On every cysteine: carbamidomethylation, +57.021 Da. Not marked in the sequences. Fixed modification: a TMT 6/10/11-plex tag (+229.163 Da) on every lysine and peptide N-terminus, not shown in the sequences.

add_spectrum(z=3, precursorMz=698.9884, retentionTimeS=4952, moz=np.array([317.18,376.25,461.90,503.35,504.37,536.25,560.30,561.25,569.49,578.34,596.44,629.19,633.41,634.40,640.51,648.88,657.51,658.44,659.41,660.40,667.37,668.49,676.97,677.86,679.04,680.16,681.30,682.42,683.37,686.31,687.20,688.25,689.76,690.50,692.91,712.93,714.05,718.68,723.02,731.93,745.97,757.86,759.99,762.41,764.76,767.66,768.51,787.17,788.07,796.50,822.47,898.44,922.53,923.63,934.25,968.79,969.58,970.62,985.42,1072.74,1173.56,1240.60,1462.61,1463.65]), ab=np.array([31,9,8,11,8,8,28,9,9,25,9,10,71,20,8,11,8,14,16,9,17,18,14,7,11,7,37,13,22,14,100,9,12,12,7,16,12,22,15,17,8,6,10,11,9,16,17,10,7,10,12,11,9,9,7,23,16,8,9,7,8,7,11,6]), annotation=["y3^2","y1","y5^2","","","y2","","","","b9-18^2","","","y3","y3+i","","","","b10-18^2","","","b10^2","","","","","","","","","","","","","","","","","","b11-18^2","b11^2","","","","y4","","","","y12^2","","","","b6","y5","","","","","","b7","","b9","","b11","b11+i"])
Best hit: YESASMSSTCEPCK [0.99]
PTMs: only the fixed ones | Elemental formula: C80[13C]8H141N19[15N]2O31S3 | Precursor mass error: -1.9 ppm | Precursor neutral mass: 2093.943 Da

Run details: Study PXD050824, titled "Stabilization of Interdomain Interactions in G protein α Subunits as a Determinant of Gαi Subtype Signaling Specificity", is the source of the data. Species: Homo sapiens. The proteins had been digested by trypsin. Instrument = Orbitrap Fusion; fragmentation = CID. Fragment m/z values are accurate only to about 0.5.